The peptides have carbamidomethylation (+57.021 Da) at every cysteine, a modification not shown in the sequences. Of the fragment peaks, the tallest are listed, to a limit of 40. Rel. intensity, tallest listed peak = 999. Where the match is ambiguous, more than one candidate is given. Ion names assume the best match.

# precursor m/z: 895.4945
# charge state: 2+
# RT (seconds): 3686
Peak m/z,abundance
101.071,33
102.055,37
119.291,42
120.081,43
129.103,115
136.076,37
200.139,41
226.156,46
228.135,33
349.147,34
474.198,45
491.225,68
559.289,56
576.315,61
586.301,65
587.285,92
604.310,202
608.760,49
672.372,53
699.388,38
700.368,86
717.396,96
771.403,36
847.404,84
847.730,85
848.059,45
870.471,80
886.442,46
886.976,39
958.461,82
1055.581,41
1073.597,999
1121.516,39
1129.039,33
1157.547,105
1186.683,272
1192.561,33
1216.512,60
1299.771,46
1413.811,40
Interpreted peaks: 1073.597 -> y12 | 1186.683 -> y13 | 1299.771 -> y14 | 1413.811 -> y15 | 491.225 -> b5 | 604.310 -> b6 | 717.396 -> b7 | 129.103 -> y1-H2O | 1055.581 -> y12-H2O | 474.198 -> b5-NH3 | 586.301 -> b6-H2O | 587.285 -> b6-NH3 | 699.388 -> b7-H2O | 700.368 -> b7-NH3 | 576.315 -> a6 | 886.976 -> precursor-NH3++ | 200.139 -> AK internal | 228.135 -> NI internal | 120.081 -> immonium F
Best hit: AASFNIIPSSTGAAKAVGK
Conf.: low
Measured neutral mass: 1788.974 Da

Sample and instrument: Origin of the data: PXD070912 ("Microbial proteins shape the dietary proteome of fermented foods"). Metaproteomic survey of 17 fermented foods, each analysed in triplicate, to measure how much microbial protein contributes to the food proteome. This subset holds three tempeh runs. Conditions of this sample: material: tempeh; extract: SDS lysate, S-Trap tryptic peptides. Cleavage enzyme: trypsin. Mass spectrometer Orbitrap Exploris 480, fragmentation HCD.